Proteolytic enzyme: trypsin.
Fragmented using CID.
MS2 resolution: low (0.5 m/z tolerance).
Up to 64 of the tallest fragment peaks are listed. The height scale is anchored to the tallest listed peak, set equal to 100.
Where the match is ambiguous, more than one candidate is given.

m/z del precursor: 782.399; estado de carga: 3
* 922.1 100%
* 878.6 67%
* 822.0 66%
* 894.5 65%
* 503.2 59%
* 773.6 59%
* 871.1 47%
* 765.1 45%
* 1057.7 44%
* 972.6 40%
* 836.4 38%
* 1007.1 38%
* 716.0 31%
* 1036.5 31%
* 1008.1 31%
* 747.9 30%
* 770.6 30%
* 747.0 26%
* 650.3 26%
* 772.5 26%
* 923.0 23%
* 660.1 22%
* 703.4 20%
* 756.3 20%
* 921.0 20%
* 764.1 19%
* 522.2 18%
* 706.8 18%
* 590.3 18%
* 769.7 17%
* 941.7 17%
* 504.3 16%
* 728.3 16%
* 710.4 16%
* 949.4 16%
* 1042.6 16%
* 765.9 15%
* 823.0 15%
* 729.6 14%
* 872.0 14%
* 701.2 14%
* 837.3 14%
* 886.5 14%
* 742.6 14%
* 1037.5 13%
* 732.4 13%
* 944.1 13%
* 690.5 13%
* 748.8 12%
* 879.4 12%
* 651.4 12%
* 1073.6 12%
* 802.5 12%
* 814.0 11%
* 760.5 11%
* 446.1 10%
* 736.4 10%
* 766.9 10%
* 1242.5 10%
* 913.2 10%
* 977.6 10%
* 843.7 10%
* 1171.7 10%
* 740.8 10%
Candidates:
1. IAEDLQDQTEESALVISGITGR | 0.90
PTMs: none | Molecular formula: C98H165N27O39 | Theoretical neutral mass: 2344.1758 Da | Order taken from the database: I1-E11, S12-A13, G21-R22
Explained peaks:
mz,ion
446.1,y4
503.2,y5
590.3,y6
703.4,y7
802.5,y8
1073.6,y11
716.0,b13 2+
822.0,b15 2+
878.6,b16 2+
922.1,b17 2+
1007.1,b19 2+
1057.7,b20 2+
913.2,b17-H2O 2+ or b8
504.3,y5 M+1